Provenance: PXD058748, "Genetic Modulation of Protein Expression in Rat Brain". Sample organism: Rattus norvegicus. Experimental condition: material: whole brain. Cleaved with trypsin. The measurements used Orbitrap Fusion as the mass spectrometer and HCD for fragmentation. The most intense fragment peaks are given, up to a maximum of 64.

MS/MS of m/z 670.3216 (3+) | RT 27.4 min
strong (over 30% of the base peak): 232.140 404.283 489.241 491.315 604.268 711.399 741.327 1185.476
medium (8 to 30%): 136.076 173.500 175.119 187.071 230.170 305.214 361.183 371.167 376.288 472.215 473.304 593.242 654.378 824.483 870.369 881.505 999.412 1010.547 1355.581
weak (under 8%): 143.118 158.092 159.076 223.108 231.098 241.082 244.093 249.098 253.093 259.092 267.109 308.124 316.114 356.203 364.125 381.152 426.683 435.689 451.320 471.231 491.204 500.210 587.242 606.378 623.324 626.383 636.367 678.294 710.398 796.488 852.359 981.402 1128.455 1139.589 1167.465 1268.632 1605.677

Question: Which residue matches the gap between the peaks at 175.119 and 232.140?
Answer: The spacing comes out at 57.021. That corresponds to glycine (G), residue mass 57.021.

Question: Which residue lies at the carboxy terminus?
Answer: R, that is, arginine.

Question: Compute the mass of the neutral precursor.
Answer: The value is 2007.943 Da, the product of (m/z − 1.00728) and 3.

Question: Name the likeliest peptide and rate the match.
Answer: (+304.21)-VSYGIGEEEHDQEGR
Conf.: 0.99

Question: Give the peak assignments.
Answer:
* 136.076 = imm(Y)
* 158.092 = y1-NH3
* 159.076 = internal-GE-CO
* 175.119 = y1
* 187.071 = internal-GE
* 231.098 = internal-EE-CO
* 232.140 = y2
* 241.082 = internal-EE-H2O
* 244.093 = internal-DQ
* 249.098 = internal-EH-H2O
* 253.093 = internal-HD
* 259.092 = internal-EE
* 267.109 = internal-EH
* 305.214 = tag ion
* 308.124 = internal-SYG
* 316.114 = internal-GEE
* 361.183 = y3
* 371.167 = y6^2+
* 376.288 = a1
* 381.152 = internal-HDQ
* 404.283 = b1
* 426.683 = y7-H2O^2+
* 435.689 = y7^2+
* 471.231 = y4-H2O
* 472.215 = y4-NH3
* 473.304 = b2-H2O
* 489.241 = y4
* 491.204 = y8-H2O^2+
* 491.315 = b2
* 500.210 = y8^2+
* 587.242 = y5-NH3
* 593.242 = y10^2+
* 604.268 = y5
* 626.383 = a3
* 636.367 = b3-H2O
* 654.378 = b3
* 678.294 = y12^2+
* 711.399 = b4
* 741.327 = y6
* 796.488 = a5
* 824.483 = b5
* 852.359 = y7-H2O
* 870.369 = y7
* 881.505 = b6
* 981.402 = y8-H2O
* 999.412 = y8
* 1010.547 = b7
* 1128.455 = y9
* 1139.589 = b8
* 1167.465 = y10-H2O
* 1185.476 = y10
* 1268.632 = b9
* 1355.581 = y12
* 1605.677 = y14